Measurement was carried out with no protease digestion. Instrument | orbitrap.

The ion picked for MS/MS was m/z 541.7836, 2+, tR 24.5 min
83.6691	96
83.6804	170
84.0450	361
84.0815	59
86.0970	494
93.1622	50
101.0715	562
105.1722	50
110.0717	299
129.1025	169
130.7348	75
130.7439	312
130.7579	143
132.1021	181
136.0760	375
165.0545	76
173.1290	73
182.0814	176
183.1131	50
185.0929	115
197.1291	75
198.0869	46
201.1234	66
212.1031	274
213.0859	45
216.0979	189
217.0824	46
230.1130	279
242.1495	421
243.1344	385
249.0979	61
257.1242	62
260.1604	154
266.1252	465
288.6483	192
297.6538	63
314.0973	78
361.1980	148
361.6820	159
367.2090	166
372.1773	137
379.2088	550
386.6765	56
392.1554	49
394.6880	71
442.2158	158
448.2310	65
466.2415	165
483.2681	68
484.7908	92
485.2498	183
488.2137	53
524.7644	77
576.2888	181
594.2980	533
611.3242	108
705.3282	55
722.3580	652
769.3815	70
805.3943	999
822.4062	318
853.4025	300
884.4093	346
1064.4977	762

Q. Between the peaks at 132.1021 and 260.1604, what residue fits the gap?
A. Spacing 128.0583 -> glutamine (Q), residue mass 128.0586.

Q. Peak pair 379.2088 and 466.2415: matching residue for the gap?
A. The step is 87.0327; serine (S) has residue mass 87.0320 and matches it.

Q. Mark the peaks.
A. y1 132.10; y2 260.16; b2 266.13; b3 379.21; b4 466.24; b5 594.30; b5(2+) 297.65; b6 722.36; b6(2+) 361.68; y2-H2O 242.15; y2-NH3 243.13; b2-NH3 249.10; b3-H2O 361.20; b4-H2O 448.23; b5-H2O 576.29; b5-H2O(2+) 288.65; b6-NH3 705.33; b7-H2O 805.39; internal IS-CO 173.13; internal IS-H2O 183.11; internal SQ-H2O 198.09; internal IS 201.12; internal QT-H2O 212.10; internal SQ 216.10; internal QT 230.11; internal QQ 257.12; immonium Q-NH3 84.05; immonium L/I 86.10; immonium Q 101.07; immonium H 110.07

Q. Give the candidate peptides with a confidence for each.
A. HQISQQTQL - 99%

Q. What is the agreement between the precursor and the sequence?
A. Calculated m/z: 541.7831; error: +0.9 ppm.

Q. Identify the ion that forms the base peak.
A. m/z 805.3943 is assigned as b7-H2O, that is, the first 7 residues (HQISQQT), charge 1+ after loss of water.

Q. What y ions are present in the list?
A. y1 and y2.

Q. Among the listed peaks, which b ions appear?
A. b2, b3, b4, b5 and b6.